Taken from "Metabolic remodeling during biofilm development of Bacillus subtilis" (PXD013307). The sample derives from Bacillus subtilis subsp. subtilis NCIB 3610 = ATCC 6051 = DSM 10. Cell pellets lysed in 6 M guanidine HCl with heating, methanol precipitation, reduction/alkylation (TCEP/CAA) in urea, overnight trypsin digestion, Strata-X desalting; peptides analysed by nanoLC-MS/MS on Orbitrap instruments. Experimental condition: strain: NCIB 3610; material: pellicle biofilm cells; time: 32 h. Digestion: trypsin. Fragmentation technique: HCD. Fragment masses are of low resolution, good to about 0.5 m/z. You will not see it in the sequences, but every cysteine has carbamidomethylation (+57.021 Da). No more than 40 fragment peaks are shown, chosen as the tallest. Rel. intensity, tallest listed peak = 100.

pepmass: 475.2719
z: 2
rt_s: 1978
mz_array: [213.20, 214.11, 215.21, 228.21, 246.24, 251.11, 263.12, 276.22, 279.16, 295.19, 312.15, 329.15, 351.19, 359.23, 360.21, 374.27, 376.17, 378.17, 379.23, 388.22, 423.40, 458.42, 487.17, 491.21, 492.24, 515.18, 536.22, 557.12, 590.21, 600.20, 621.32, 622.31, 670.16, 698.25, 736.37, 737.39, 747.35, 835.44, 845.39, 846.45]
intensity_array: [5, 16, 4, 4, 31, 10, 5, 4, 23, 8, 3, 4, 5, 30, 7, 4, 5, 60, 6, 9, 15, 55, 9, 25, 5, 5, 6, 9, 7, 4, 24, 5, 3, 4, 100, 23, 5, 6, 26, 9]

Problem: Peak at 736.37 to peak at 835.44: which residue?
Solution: The spacing of 99.07 matches valine (V), whose residue mass is 99.07.

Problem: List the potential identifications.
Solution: NVDYVIVK, 99%

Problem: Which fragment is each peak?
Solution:
- 736.37: y6+
- 458.42: y4+
- 246.24: y2+
- 359.23: y3+
- 621.32: y5+
- 737.39: y6+ iso1
- 214.11: b2+
- 360.21: y3+ iso1
- 835.44: y7+
- 622.31: y5+ iso1
- 329.15: b3+
- 228.21: y2-H2O+
- 312.15: b3-NH3+